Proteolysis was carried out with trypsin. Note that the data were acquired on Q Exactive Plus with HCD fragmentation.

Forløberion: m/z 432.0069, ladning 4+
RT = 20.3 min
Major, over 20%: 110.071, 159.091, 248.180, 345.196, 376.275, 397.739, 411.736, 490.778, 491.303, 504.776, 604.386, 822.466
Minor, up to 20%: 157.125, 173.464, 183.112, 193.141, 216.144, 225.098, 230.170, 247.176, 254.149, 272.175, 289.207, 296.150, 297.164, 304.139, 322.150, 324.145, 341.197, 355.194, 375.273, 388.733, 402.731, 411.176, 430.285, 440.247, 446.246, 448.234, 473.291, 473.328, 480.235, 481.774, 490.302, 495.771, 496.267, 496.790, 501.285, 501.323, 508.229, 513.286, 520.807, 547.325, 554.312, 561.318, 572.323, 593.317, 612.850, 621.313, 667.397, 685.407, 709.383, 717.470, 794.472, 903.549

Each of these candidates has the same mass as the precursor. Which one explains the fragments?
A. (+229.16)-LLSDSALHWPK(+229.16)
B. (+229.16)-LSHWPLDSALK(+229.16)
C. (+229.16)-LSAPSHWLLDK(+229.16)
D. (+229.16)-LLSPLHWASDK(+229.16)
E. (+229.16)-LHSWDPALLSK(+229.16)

C ((+229.16)-LSAPSHWLLDK(+229.16)).

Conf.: 0.99
Annotation: 110.071 [imm H]; 159.091 [imm W]; 225.098 [SH internal]; 230.170 [cleaved tag]; 296.150 [HW-CO internal]; 304.139 [PSH-H2O internal]; 322.150 [PSH internal]; 324.145 [HW internal]; 376.275 [y1]; 402.731 [b6-H2O^2]; 411.176 [SHW internal]; 411.736 [b6^2]; 430.285 [b2]; 473.291 [y2-H2O]; 473.328 [a3]; 491.303 [y2]; 495.771 [b7-H2O^2]; 501.323 [b3]; 504.776 [b7^2]; 508.229 [PSHW internal]; 520.807 [y6^2]; 561.318 [b8^2]; 604.386 [y3]; 612.850 [y8^2]; 621.313 [PSHWL internal]; 667.397 [b5-H2O]; 685.407 [b5]; 717.470 [y4]; 794.472 [a6]; 822.466 [b6]; 903.549 [y5]